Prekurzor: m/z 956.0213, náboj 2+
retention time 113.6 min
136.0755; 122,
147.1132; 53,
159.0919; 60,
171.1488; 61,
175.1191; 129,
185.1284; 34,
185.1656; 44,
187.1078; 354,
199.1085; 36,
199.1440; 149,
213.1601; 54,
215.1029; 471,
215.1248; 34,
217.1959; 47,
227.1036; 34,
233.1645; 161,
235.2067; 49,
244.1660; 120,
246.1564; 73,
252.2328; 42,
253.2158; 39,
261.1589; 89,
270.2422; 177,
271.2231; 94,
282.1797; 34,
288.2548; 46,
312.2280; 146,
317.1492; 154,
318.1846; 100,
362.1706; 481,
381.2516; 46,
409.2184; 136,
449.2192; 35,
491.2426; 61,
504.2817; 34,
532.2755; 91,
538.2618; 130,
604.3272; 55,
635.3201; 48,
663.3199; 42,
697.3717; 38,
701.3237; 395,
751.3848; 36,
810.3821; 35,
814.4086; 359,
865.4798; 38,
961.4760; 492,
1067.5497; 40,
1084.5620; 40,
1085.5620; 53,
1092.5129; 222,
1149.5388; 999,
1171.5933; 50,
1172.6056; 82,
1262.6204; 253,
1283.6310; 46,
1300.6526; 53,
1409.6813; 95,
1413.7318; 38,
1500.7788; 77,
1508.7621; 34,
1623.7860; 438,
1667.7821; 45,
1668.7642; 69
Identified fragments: 147.1132: y(1) +K, 491.2426: y(4) +QTD, 604.3272: y(5) +I, 751.3848: y(6) +F, 1084.5620: y(9) +GYL, 1171.5933: y(10) +S, 1300.6526: y(11) +Q[+0.9840], 1413.7318: y(12) +L, 1500.7788: y(13) +S, 199.1440: b(2) +VV, 312.2280: b(3) +L, 1067.5497: y(9)-NH3, 1283.6310: y(11)-NH3, 171.1488: a(2), 136.0755: Y immonium, 1085.5620: y(9) iso1
Putative IDs:
#1 VVLVSLQ[+0.9840]SGYLFIQTDK (0.80)
Neutral mass: 1910.028 Da

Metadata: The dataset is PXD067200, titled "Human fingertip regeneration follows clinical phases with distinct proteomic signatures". The analysed material came from Homo sapiens. Conditions of this sample: material: wound fluid; clinical group: fingertip amputation wound; treatment: silicone finger cap. Protease: trypsin. For these measurements the instrument was Q Exactive HF.